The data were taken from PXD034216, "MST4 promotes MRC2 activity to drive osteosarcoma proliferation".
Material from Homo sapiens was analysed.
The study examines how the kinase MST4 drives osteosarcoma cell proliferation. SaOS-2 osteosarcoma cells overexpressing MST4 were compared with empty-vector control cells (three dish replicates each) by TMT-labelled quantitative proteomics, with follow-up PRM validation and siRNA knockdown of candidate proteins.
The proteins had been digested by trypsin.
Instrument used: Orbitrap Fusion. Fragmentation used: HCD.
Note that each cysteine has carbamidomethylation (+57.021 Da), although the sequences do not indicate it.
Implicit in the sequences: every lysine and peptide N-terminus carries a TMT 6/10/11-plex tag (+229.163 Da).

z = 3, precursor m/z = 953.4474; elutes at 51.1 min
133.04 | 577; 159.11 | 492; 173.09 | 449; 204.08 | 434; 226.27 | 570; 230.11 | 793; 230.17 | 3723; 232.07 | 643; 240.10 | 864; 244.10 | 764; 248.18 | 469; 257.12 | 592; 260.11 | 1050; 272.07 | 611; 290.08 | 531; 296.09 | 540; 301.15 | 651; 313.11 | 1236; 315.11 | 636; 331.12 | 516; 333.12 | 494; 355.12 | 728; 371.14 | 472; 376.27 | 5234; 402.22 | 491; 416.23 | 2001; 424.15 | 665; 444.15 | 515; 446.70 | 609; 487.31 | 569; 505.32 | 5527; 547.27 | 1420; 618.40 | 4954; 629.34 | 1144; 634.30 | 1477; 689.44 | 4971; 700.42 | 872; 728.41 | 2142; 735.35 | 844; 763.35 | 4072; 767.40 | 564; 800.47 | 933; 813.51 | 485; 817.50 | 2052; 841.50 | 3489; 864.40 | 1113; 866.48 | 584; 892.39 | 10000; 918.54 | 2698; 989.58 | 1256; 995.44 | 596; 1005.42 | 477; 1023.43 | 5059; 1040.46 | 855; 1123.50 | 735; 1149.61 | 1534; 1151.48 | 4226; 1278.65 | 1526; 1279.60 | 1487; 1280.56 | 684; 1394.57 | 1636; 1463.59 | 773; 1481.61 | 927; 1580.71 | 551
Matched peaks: 376.27: y1 +K, 505.32: y2 +E, 618.40: y3 +L, 689.44: y4 +A, 817.50: y5 +Q, 918.54: y6 +T, 989.58: y7 +A, 1149.61: y8 +C, 1278.65: y9 +E, 416.23: b2 +AD, 547.27: b3 +M, 634.30: b4 +S, 763.35: b5 +E, 892.39: b6 +E, 1023.43: b7 +M, 1151.48: b8 +Q, 1394.57: b10 +QD, 1481.61: b11 +S, 487.31: y2-H2O, 800.47: y5-NH3, 1005.42: b7-H2O, 1463.59: b11-H2O, 735.35: a5, 864.40: a6, 995.44: a7, 1123.50: a8, 173.09: int(AT), 204.08: int(CA-CO), 230.11: int(TQ), 232.07: int(CA), 257.12: int(QQ), 260.11: int(MQ), 272.07: int(EC-H2O), 290.08: int(EC), 301.15: int(ATQ), 313.11: int(QDS-H2O), 315.11: int(CAT-H2O), 331.12: int(QDS), 333.12: int(CAT), 133.04: imm C(cam), 230.17: intact tag
Proposed peptide: ADMSEEMQQDSVECATQALEK (0.99)
Calculated monoisotopic mass: 2857.3186 Da; Precursor mass error: +0.6 ppm; Bonds covered: 18 of 20; Protein match: Dynein light chain 1, cytoplasmic (DYNLL1, P63167)